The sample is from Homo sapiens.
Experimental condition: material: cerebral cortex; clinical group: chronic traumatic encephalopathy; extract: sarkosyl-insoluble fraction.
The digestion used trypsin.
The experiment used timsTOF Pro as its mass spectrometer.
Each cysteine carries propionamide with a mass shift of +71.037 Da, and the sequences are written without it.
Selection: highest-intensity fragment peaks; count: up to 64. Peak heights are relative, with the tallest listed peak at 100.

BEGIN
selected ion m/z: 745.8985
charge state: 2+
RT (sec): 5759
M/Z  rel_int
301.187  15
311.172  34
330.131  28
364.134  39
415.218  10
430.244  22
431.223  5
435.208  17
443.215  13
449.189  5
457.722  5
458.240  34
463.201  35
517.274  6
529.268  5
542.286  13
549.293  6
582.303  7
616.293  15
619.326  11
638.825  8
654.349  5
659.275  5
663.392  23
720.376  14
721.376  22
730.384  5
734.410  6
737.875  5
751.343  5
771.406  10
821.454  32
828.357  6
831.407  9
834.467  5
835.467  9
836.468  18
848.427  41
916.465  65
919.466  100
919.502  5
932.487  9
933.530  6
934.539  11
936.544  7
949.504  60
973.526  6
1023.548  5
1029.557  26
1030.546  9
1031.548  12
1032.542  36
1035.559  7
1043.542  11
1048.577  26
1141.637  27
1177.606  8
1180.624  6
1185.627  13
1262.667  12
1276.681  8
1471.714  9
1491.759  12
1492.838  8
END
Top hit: DVDLVQSAFEVLR (firm)
Modifications: none; Formula: C66H107N17O22; Calculated monoisotopic mass: 1489.7777 Da; Matched intensity: 23%; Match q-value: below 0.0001; From protein: Folliculin (FLCN, Q8NFG4); Protein positions: 380-392; Precursor neutral mass: 1489.782 Da
Explained peaks: 949.50 (y8); 821.45 (y7); 330.13 (b3); 1048.58 (y9); 663.39 (y5); 443.22 (b4); 542.29 (b5); 1031.55 (y9-NH3); 415.22 (a4); 932.49 (y8-NH3); 1276.68 (y11); 734.41 (y6)